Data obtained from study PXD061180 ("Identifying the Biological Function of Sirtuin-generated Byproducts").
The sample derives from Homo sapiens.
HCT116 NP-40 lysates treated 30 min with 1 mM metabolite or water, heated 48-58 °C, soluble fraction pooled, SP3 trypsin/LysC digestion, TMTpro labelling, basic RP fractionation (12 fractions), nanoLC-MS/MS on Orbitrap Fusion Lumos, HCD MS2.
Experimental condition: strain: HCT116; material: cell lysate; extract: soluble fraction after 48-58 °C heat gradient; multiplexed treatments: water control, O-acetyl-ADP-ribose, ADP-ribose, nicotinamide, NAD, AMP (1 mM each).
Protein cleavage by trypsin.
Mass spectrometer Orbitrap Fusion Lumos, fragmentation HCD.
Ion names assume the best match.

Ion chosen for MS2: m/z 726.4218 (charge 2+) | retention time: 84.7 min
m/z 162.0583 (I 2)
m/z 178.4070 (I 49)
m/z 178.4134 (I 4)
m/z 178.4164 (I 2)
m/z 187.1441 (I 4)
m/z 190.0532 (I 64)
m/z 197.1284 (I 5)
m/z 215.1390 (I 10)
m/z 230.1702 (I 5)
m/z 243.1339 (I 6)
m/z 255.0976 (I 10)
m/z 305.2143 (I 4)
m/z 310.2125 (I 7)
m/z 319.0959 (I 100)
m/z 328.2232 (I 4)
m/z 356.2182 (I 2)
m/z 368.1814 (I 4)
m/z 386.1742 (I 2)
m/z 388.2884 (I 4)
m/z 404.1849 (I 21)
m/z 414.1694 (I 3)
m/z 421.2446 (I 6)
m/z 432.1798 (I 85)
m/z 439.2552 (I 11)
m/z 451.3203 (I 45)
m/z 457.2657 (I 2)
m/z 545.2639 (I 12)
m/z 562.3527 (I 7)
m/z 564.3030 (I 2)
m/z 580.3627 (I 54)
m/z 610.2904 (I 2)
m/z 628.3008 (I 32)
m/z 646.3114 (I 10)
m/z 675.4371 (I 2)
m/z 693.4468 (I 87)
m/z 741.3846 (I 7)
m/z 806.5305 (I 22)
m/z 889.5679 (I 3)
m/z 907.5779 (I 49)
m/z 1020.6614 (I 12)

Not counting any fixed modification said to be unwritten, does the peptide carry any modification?
Yes, report acetylation on the N-terminus, oxidation on M1 and a TMTpro tag on K9.

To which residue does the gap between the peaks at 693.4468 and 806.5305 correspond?
The residue matching the gap of 113.0837 is leucine or isoleucine (L/I), residue mass 113.0841.

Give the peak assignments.
451.3203 is y1 | 580.3627 is y2 | 693.4468 is y3 | 806.5305 is y4 | 907.5779 is y5 | 1020.6614 is y6 | 190.0532 is b1 | 319.0959 is b2 | 432.1798 is b3 | 545.2639 is b4 | 646.3114 is b5 | 562.3527 is y2-H2O | 675.4371 is y3-H2O | 889.5679 is y5-H2O | 255.0976 is b2-CH4SO | 368.1814 is b3-CH4SO | 414.1694 is b3-H2O | 628.3008 is b5-H2O | 741.3846 is b6-H2O | 162.0583 is a1 | 404.1849 is a3 | 187.1441 is IT-CO internal | 197.1284 is IT-H2O internal | 215.1390 is IT internal | 243.1339 is EL internal | 310.2125 is LIT-H2O internal | 328.2232 is LIT internal | 356.2182 is ELI internal | 457.2657 is ELIT internal | 305.2143 is intact tag

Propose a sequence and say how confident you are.
(+42.01)-M(+15.99)ELITILEK(+304.21)
Conf.: confident, 99%

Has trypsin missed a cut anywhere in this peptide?
No, none.